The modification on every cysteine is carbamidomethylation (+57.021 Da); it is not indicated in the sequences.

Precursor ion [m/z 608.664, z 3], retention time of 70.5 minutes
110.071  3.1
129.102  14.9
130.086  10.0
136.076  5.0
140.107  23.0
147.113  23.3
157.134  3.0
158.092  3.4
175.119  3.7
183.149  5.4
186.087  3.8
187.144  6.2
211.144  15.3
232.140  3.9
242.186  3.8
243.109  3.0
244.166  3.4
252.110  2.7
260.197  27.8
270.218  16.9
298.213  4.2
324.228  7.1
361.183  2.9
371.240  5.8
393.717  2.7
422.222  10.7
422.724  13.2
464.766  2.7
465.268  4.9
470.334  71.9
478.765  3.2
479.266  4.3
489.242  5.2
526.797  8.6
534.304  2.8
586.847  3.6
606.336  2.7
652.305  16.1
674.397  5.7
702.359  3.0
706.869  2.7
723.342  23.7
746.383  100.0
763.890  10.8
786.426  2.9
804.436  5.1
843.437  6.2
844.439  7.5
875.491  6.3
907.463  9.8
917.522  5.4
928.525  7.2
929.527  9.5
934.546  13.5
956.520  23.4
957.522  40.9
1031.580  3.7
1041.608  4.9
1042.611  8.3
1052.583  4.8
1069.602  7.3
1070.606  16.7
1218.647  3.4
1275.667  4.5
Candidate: K[Propionyl]IGGHGPTLK[Propionyl]AYQEGR (confidence 0.85)
Elemental formula: C81H130N24O24; Theoretical neutral mass: 1822.9690 Da; Explained intensity: 21%; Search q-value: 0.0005; Protein match: Thioredoxin reductase 1, cytoplasmic (TXNRD1, Q16881); Protein positions: 129-144; Taxon: Homo sapiens
Identified fragments: 175.119 (y1) | 232.140 (y2) | 361.183 (y3) | 489.242 (y4) | 652.305 (y5) | 723.342 (y6) | 907.463 (y7) | 1218.647 (y10) | 1275.667 (y11) | 706.869 (y12++) | 763.890 (y14++) | 298.213 (b2) | 606.336 (b6) | 804.436 (b8) | 917.522 (b9) | 586.847 (b11++) | 158.092 (y1-NH3) | 786.426 (b8-H2O) | 393.717 (b8-H2O++) | 157.134 (a1) | 270.218 (a2) | 252.110 (int(GGH)) | 110.071 (imm H) | 136.076 (imm Y)

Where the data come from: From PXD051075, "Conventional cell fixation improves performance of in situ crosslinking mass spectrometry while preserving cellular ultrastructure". Species in the dataset: Escherichia coli and Homo sapiens. Sample details: strain: A549; material: cells; treatment: 4% formaldehyde fixation; dose: 1 mM labeling reagent; time: 30 min labeling; medium: Ham's F-12K with 10% FBS. Enzymatic digestion was performed using trypsin. Spectra from Orbitrap Eclipse, fragmentation method HCD.